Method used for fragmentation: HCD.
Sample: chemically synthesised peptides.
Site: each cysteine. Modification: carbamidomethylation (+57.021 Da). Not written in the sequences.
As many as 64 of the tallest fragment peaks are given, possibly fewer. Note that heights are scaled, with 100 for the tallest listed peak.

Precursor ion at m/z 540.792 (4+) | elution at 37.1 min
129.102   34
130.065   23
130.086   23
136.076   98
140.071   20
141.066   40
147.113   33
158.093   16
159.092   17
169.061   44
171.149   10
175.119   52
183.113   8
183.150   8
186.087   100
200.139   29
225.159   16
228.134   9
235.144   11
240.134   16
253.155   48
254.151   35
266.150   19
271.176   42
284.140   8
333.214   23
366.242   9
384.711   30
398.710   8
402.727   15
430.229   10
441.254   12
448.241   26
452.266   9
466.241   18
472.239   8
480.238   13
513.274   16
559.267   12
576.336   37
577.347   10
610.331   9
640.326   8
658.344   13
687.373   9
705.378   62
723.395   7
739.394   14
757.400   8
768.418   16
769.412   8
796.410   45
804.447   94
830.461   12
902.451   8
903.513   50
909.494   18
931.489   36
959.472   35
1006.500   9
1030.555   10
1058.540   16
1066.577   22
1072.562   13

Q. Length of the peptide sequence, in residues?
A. Length: 19 residues.

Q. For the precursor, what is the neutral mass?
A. Result 2159.139 Da; calc: (m/z − 1.00728) × 4.

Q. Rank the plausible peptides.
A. ANIGGLREPWYVVEKDSVK (firm)

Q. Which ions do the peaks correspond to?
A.
  129.102 y(1)-H2O
  130.086 y(1)-NH3
  136.076 Imm-Y
  147.113 y(1)
  158.093 a(2)
  159.092 Imm-W
  169.061 b(2)-NH3
  186.087 b(2)
  200.139 internal-NI-CO
  228.134 internal-NI
  271.176 a(3)
  284.140 internal-PW
  333.214 y(3)
  402.727 y(7)++
  430.229 y(4)-H2O
  448.241 y(4)
  452.266 y(8)++
  472.239 internal-VEKD
  576.336 y(5)
  687.373 y(6)-H2O
  705.378 y(6)
  804.447 y(7)
  903.513 y(8)
  931.489 y(16)++
  1066.577 y(9)

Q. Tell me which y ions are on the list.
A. y1, y3, y4, y5, y6, y7, y8, y9 and y16.

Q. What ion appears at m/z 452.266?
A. That's y(8)++ at m/z 452.266, in other words the last 8 residues (VVEKDSVK), charge 2+.

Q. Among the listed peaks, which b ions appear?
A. b2.

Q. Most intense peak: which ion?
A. m/z 186.087: b(2), the first 2 residues (AN), charge 1+.